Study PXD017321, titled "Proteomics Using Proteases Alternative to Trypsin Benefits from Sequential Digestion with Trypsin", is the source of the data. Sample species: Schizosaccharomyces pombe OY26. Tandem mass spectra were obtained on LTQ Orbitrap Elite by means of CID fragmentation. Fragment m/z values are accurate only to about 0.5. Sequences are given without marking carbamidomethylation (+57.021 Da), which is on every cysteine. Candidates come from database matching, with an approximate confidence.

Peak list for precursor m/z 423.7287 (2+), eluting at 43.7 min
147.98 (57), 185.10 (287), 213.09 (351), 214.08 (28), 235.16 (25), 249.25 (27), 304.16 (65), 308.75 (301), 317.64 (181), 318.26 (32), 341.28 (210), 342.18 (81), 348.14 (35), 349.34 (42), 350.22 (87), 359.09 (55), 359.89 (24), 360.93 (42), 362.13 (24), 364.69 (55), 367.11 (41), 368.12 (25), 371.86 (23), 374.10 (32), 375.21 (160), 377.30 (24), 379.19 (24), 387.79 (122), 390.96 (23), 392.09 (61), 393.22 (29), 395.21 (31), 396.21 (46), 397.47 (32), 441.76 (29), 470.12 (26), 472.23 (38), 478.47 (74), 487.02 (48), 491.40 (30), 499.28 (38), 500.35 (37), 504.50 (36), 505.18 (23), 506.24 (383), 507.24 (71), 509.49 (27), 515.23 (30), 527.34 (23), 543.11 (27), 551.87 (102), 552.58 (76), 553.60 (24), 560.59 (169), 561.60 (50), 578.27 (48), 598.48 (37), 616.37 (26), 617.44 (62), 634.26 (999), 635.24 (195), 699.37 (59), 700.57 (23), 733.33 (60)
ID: IVQMARE
Assignment confidence: almost certain, 99%
Competing matches: none found
Modified residues: none; Chemical formula: C35H63N11O11S; Calculated mass: 845.4429 Da; Precursor error: -0.1 ppm; Backbone bonds with an ion: 6 of 6; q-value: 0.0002; Protein match: Amidophosphoribosyltransferase (ade4, P41390); Order taken from the database: none
Peak labels: y5 = 634.26, y4 = 506.24, b2 = 213.09, y5-H2O^2 = 308.75, a2 = 185.10, b3 = 341.28, y5 iso1 = 635.24, y5^2 = 317.64, y3 = 375.21, b6^2 = 350.22, y4 iso1 = 507.24, y2 = 304.16, y6 = 733.33, b6 = 699.37, y1 = 147.98, b4 = 472.23